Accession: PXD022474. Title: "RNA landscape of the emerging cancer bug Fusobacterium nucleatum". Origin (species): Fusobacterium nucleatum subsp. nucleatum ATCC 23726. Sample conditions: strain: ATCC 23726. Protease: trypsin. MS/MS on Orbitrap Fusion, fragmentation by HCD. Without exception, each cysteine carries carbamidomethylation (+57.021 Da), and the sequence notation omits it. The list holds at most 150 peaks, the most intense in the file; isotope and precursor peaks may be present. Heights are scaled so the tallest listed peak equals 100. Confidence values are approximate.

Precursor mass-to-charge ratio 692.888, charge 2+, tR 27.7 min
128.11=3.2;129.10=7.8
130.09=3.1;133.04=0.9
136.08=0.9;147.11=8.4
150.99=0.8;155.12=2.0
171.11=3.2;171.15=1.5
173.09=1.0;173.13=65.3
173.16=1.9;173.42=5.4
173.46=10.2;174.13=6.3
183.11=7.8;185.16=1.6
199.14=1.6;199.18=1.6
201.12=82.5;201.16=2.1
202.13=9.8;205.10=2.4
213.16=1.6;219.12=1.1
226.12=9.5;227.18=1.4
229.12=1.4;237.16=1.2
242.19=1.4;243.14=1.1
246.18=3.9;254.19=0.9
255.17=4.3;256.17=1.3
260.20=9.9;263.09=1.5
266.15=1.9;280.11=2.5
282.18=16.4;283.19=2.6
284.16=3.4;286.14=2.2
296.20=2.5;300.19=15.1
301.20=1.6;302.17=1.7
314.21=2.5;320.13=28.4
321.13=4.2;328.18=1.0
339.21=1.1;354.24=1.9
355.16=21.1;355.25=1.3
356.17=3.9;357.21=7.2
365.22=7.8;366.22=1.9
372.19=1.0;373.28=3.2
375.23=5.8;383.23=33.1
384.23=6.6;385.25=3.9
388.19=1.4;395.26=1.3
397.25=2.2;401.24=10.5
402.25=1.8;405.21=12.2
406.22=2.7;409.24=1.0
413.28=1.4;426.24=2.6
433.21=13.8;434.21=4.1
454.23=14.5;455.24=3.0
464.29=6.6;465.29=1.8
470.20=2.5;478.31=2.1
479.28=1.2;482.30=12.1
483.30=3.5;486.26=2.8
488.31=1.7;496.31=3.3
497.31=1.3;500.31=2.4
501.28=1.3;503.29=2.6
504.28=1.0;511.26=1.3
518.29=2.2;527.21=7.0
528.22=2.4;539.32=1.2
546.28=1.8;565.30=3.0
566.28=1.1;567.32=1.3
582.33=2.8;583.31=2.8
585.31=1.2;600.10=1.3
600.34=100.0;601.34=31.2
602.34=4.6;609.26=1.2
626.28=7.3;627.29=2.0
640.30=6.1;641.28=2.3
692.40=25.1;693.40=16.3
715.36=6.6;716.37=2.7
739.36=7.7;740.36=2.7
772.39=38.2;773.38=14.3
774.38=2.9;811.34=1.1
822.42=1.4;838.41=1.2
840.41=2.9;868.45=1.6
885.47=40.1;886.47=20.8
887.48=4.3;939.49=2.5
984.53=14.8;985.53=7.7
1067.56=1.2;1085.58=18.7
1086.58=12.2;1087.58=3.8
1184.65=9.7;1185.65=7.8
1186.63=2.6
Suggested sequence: TVVTVLGDPQEVK (0.99)
Modifications: none
Chemical formula: C61H105N15O21
Bond coverage: 11 of 12
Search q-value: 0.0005
Taxon: Fusobacterium nucleatum
Neutral mass: 1383.761 Da
Residues the ladder does not order: T1-V2
Peak assignments:
147.11: y1+ +K
246.18: y2+ +V
375.23: y3+ +E
503.29: y4+ +Q
600.34: y5+ +P
715.36: y6+ +D
772.39: y7+ +G
885.47: y8+ +L
984.53: y9+ +V
1085.58: y10+ +T
1184.65: y11+ +V
201.12: b2+ +TV
300.19: b3+ +V
401.24: b4+ +T
500.31: b5+ +V
129.10: y1-H2O+
130.09: y1-NH3+
357.21: y3-H2O+
486.26: y4-NH3+
582.33: y5-H2O+
583.31: y5-NH3+
868.45: y8-NH3+
1067.56: y10-H2O+
183.11: b2-H2O+
282.18: b3-H2O+
383.23: b4-H2O+
482.30: b5-H2O+
173.13: a2+
171.11: internal-LG
171.15: internal-VV-CO
185.16: internal-VL-CO
199.14: internal-VV
213.16: internal-VL
226.12: internal-PQ
229.12: internal-EV
286.14: internal-LGD
296.20: internal-TVL-H2O
314.21: internal-TVL
355.16: internal-PQE
413.28: internal-VTVL
454.23: internal-PQEV
202.13: b2+ isotope
283.19: b3-H2O+ isotope
301.20: b3+ isotope
356.17: internal-PQE isotope
384.23: b4-H2O+ isotope
402.25: b4+ isotope
455.24: internal-PQEV isotope
483.30: b5-H2O+ isotope
601.34: y5+ isotope
602.34: y5+ 2nd isotope
716.37: y6+ isotope
773.38: y7+ isotope
774.38: y7+ 2nd isotope
886.47: y8+ isotope
887.48: y8+ 2nd isotope
985.53: y9+ isotope
1086.58: y10+ isotope
1087.58: y10+ 2nd isotope
1185.65: y11+ isotope